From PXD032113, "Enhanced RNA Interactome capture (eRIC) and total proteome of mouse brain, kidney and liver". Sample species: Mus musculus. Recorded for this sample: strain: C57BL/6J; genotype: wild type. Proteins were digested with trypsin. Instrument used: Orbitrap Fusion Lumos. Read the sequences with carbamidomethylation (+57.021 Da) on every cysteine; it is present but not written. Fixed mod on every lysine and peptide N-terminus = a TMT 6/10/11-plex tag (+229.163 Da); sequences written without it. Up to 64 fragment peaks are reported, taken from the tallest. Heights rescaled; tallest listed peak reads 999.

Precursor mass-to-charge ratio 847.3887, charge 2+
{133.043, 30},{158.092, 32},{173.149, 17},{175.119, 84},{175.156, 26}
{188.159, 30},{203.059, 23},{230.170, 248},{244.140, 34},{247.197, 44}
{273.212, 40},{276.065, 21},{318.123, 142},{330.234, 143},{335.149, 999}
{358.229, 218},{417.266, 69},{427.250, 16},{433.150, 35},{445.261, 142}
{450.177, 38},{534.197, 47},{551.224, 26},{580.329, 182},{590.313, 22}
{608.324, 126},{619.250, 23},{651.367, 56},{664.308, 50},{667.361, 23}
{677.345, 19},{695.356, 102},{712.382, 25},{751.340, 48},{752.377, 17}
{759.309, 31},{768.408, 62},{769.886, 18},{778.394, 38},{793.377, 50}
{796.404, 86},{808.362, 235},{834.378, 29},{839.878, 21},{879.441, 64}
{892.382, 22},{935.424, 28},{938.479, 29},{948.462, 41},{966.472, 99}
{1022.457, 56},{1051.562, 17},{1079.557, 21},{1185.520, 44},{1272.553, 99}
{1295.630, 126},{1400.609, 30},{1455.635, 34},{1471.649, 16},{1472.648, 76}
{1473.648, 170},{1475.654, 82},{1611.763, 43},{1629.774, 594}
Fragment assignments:
ion	m/z
y1 +R	175.119
y2 +C	335.149
y3 +D	450.177
y4 +T	551.224
y5 +I	664.308
y6 +S	751.340
b1 +Q	358.229
b2 +S	445.261
b3 +Y	608.324
b4 +S	695.356
b5 +T	796.404
y1-NH3	158.092
y2-NH3	318.123
y3-NH3	433.150
y4-NH3	534.197
y7-CH4SO	834.378
y8-CH4SO	935.424
y9-CH4SO	1022.457
y10-CH4SO	1185.520
y11-CH4SO	1272.553
b2-H2O	427.250
b3-H2O	590.313
b4-H2O	677.345
b5-H2O	778.394
b6-CH4SO	879.441
b7-CH4SO	966.472
b8-CH4SO	1079.557
b10-CH4SO	1295.630
a1	330.234
a2	417.266
a3	580.329
a4	667.361
a5	768.408
DC internal	276.065
imm. C(cam)	133.043
cleaved tag	230.170
Top candidate: QSYSTM(+15.99)SITDCR, probability 99%
Chemical formula: C65[13C]4H113N18[15N]O26S2; Monoisotopic mass: 1692.7650 Da; Precursor mass error: -1.3 ppm; Matched intensity: 66%; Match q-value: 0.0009; Protein's organism: Bos taurus; Peptide ends: one end was not made by the enzyme; Residues the ladder does not order: none